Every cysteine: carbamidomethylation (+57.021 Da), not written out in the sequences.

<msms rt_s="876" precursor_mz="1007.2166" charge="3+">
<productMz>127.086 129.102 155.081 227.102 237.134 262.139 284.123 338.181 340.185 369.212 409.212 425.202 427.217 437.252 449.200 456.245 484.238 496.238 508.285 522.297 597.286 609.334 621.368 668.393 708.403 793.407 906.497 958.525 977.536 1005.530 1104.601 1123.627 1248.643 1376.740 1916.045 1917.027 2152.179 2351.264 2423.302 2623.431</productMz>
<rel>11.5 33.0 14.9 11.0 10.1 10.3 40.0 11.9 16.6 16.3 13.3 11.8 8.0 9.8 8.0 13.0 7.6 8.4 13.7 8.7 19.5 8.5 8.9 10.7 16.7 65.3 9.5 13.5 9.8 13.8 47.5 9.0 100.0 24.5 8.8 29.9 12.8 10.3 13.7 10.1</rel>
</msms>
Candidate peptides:
#1 GPELSLASIHVPLESIKPSSALPVTAYDK (confident, 99%)
Calculated mass: 3018.6278 Da
Precursor error: +0.1 ppm
Precursor neutral mass: 3018.628 Da
Peaks accounted for: 262.139 [y2+], 425.202 [y3+], 496.238 [y4+], 597.286 [y5+], 793.407 [y7+], 906.497 [y8+], 977.536 [y9+], 1248.643 [y12+], 1376.740 [y13+], 1916.045 [y18+], 958.525 [y18++], 2423.302 [y23+], 2623.431 [y25+], 155.081 [b2+], 284.123 [b3+], 484.238 [b5+], 1005.530 [b10+], 1104.601 [b11+], 129.102 [y1-H2O+], 127.086 [a2+], 456.245 [a5+], 227.102 [internal-PE], 237.134 [internal-HV], 338.181 [internal-SIH], 340.185 [internal-PEL], 369.212 [internal-SALP], 427.217 [internal-PELS], 437.252 [internal-SIHV], 668.393 [internal-PLESIK]

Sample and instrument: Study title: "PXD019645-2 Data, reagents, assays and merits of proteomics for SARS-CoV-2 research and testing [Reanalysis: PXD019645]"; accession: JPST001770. Cleaved with trypsin. These spectra were measured on Orbitrap Fusion Lumos.